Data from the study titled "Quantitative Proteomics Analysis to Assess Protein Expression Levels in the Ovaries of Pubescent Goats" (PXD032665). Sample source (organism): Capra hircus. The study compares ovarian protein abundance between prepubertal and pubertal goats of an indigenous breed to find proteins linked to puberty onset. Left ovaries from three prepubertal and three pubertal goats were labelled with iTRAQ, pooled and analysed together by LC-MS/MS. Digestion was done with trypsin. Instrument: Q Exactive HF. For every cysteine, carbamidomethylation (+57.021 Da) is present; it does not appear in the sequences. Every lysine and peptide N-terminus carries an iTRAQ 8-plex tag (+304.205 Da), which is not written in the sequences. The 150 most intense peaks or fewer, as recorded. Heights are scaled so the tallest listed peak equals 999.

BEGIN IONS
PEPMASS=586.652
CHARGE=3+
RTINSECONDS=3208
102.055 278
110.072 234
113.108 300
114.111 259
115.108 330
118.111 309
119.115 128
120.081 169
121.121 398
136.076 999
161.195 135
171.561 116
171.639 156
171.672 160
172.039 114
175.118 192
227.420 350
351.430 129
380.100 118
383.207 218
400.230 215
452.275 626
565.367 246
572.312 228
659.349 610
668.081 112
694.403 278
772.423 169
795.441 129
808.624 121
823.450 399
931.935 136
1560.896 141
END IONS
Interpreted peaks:
ion	m/z
y1 +R	175.118
y3 +PQ	400.230
y5 +AT	572.312
y6 +S	659.349
y7 +L	772.423
b1 +F	452.275
b2 +L	565.367
b3 +E	694.403
b4 +E	823.450
y3-NH3	383.207
immonium E	102.055
immonium Y	136.076
reporter ion	113.108
reporter ion	114.111
reporter ion	115.108
reporter ion	118.111
reporter ion	119.115
reporter ion	121.121
Rank 1: FLEEYLSATPQR
Confidence in the match: 0.99
Mods: only the fixed ones
Elemental formula: C73[13C]7H124N19[15N]O24
Calculated monoisotopic mass: 1756.9303 Da
Intensity explained: 73%
Bonds covered: 9 of 11
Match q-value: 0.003